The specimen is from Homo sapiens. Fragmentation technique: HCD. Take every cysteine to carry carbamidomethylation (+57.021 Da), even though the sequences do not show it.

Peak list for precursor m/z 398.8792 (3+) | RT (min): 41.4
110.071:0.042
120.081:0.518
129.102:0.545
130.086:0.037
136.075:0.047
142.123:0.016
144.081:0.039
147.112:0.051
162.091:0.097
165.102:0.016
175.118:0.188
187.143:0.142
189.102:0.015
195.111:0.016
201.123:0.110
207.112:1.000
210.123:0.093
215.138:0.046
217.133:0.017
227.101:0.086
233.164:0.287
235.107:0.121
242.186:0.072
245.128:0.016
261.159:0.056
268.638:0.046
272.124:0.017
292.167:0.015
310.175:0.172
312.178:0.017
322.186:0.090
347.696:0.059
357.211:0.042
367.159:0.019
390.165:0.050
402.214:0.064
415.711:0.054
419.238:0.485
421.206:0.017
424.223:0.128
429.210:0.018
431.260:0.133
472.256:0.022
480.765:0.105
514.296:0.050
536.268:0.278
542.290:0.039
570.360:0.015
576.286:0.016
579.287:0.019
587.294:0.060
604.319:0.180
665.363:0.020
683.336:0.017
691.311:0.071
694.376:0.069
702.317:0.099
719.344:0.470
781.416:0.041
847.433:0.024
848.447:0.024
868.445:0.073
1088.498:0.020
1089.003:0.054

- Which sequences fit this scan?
  SFLKDGQPFR
Posterior probability: 0.99

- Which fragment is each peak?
  120.081: F immonium
175.118: y1
207.112: a2
210.123: y3^2+
217.133: internal-PF-28
233.164: internal-FL-28
235.107: b2
242.186: internal-LK
245.128: internal-PF
261.159: internal-FL
322.186: y2
357.211: internal-LKD
402.214: y3-17
415.711: y7-17^2+
419.238: y3
424.223: y7^2+
429.210: internal-KDGQ
472.256: y8-17^2+
480.765: y8^2+
587.294: y5-17
604.319: y5
702.317: y6-17
719.344: y6
847.433: y7